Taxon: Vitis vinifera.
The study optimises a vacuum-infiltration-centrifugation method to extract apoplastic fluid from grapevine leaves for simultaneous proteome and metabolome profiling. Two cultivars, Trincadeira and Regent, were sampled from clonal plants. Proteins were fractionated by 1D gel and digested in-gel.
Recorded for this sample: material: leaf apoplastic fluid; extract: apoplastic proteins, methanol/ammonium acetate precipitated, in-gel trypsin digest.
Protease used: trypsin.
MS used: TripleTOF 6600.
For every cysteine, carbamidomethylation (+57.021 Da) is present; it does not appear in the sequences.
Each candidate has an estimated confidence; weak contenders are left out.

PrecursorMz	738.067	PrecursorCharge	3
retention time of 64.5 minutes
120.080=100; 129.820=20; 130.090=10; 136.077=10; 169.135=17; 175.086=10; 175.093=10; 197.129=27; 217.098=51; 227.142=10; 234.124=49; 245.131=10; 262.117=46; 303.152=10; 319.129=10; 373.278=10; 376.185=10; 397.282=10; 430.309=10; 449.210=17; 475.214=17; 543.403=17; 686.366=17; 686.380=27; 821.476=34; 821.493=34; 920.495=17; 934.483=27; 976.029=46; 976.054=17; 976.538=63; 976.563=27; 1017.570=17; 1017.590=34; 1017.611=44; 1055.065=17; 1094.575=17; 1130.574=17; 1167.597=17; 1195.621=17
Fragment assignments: 373.28 = y3, 430.31 = y4, 543.40 = y5, 821.48 = y7, 1017.59 = y9, 976.03 = y17^2, 262.12 = b2, 319.13 = b3, 1094.58 = b9, 1195.62 = b10, 130.09 = y1-NH3, 234.12 = a2, 1167.60 = a10, 169.14 = int. PV-CO, 197.13 = int. PV, 397.28 = int. IGIL, 475.21 = int. PVYD, 120.08 = imm(F), 136.08 = imm(Y), 976.54 = y17^2 isotope
Match: NFGLFRPDFTPVYDIGILK
Match confidence: 0.90
Lower-ranked matches: none
Formula: C107H158N24O27
Theoretical neutral mass: 2211.1728 Da
Intensity explained: 58%
Bond coverage: 8 of 18
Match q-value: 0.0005
Neutral mass: 2211.179 Da
Residues the ladder does not order: N1-F2, L4-F9, P11-V12, Y13-D14, I17-K19